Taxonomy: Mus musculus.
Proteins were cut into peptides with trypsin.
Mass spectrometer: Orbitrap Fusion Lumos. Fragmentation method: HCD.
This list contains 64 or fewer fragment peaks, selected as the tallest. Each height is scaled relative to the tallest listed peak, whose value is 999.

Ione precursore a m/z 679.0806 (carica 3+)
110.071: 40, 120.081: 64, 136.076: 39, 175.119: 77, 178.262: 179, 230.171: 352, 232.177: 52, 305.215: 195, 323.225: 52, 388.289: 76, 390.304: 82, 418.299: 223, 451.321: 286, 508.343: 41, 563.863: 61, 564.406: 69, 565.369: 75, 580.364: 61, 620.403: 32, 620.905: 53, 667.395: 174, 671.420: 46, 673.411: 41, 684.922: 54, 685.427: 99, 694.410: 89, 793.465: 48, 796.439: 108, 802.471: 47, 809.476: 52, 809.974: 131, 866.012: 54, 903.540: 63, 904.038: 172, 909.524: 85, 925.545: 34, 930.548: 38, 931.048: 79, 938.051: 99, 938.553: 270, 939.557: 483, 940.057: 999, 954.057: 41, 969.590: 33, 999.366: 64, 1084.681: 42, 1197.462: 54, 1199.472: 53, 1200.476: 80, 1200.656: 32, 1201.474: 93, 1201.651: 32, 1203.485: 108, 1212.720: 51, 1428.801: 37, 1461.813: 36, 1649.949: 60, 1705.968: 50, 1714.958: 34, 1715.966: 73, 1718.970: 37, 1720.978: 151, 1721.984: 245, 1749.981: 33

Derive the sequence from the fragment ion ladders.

The precursor appears at m/z 679.0806 with charge 3+; its neutral mass is 2034.220 Da.

Reading the y ions from the C-terminus, with water plus a proton (19.018) as the start:
y1 451.321: +432.303 = K(+304.21)
y2 580.364: +129.043 = E
y3 667.395: +87.031 = S
y4 796.439: +129.044 = E
y5 909.524: +113.085 = L/I
Interval from the last y ion to the full peptide (MH+): 1125.70 = a gap, not read here

Start at 1.007 (a proton) and follow the b series from the N-terminus:
b1 418.299: +417.292 = L/I with the terminal +304.21
b2 565.369: +147.070 = F
b3 694.410: +129.041 = E

Joining the ladders at b 694.410 and y 909.524: 432.30 = K(+304.21)

For the matched peptide, (tmtpro)-LFEK(tmtpro)LESEK(tmtpro), the calculated mass is 2034.218 Da. These steps cannot tell L from I.

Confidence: firm, 99%
Marked peaks:
ion	m/z
imm(F)	120.081
intact tag	305.215
a1	390.304
b1	418.299
y1	451.321
b4^2	563.863
b2	565.369
y2	580.364
b5^2	620.403
y3	667.395
y6^2	671.420
prec-17^3	673.411
b6^2	684.922
b3	694.410
y4	796.439
y8^2	809.476
y5	909.524